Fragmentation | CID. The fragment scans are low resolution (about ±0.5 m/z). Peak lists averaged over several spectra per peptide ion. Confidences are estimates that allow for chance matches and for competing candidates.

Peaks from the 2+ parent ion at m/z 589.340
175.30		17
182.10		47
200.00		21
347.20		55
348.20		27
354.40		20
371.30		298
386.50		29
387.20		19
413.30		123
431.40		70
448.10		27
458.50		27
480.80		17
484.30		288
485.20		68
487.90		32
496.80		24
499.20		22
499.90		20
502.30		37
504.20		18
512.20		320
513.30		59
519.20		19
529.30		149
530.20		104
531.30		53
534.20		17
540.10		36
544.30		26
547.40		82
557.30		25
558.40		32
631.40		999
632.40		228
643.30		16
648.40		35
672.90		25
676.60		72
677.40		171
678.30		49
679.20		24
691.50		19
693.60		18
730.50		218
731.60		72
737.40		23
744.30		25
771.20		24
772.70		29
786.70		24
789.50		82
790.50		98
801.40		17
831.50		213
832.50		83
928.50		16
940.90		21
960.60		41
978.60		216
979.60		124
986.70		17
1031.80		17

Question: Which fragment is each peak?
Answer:
| m/z | ion |
|---|---|
| 371.30 | y3 +PVR |
| 484.30 | y4 +L |
| 631.40 | y5 +F |
| 730.50 | y6 +V |
| 831.50 | y7 +T |
| 978.60 | y8 +F |
| 200.00 | b2 +QA |
| 347.20 | b3 +F |
| 448.10 | b4 +T |
| 547.40 | b5 +V |
| 960.60 | y8-H2O |
| 182.10 | b2-H2O |
| 529.30 | b5-H2O |
| 677.40 | b6-NH3 |
| 789.50 | b7-H2O |
| 790.50 | b7-NH3 |
| 485.20 | y4+i |
| 632.40 | y5+i |
| 678.30 | b6-NH3+i |
| 731.60 | y6+i |
| 832.50 | y7+i |
| 979.60 | y8+i |

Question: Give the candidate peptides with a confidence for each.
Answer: QAFTVFLPVR, probability 0.99

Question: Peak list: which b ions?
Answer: b2, b3, b4 and b5.

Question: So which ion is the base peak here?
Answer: At m/z 631.40: y5, corresponding to the last 5 residues (FLPVR), charge 1+.

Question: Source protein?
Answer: GMP synthase [glutamine-hydrolyzing] (guaA, P04079), residues 446 to 455.

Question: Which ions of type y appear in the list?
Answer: y3, y4, y5, y6, y7 and y8.